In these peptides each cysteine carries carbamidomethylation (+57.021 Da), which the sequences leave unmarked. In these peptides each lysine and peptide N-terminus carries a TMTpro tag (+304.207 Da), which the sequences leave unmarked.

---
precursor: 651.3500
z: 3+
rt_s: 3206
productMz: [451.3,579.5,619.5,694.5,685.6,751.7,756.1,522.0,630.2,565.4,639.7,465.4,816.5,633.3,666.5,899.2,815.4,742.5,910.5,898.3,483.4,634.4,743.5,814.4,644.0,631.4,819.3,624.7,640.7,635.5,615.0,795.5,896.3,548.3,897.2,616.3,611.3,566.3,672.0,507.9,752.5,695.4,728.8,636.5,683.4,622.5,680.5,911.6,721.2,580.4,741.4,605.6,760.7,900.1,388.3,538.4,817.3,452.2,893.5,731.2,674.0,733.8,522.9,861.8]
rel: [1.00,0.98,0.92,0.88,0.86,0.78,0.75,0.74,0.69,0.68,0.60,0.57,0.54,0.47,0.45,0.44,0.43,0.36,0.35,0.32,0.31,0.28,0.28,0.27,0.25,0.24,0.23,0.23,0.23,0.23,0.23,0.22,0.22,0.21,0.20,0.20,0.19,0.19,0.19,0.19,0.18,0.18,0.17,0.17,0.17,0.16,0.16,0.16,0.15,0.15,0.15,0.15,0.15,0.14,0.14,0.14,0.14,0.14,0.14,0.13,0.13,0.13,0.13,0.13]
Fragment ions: 451.3 -> y1 +K | 565.4 -> y2 +N | 666.5 -> y3 +T | 795.5 -> y4 +E | 910.5 -> y5 +D | 605.6 -> y7++ +WL | 756.1 -> y10++ +VSD | 465.4 -> b5++ | 522.0 -> b6++ +L | 579.5 -> b7++ +D | 644.0 -> b8++ +E | 694.5 -> b9++ +T | 751.7 -> b10++ +N | 452.2 -> y1 M+1 | 566.3 -> y2 M+1 | 911.6 -> y5 M+1
Rank 1: HVSDWLDETNK - secure, 99%
Calculated mass: 1951.0296 Da
Precursor mass error: -0.7 ppm
Backbone bonds with an ion: 8 of 10
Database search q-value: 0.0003
From protein: Spermatid perinuclear RNA-binding protein (STRBP, Q96SI9)
Species: Homo sapiens
Neutral mass: 1951.028 Da
Order taken from the database: V2-D4

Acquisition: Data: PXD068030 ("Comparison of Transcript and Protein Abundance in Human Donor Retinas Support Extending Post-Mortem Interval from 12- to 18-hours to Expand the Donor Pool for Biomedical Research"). Organism(s): Homo sapiens. Sample conditions: material: retina (macular punch inferior to fovea); mixed in multiplex: post-mortem interval 12 h and 18 h, 7 donors; fraction: high pH fraction 27% acetonitrile. Digested with trypsin. The mass spectrometer used was Orbitrap Eclipse, with CID as the fragmentation method. MS2 resolution: low (0.5 m/z tolerance).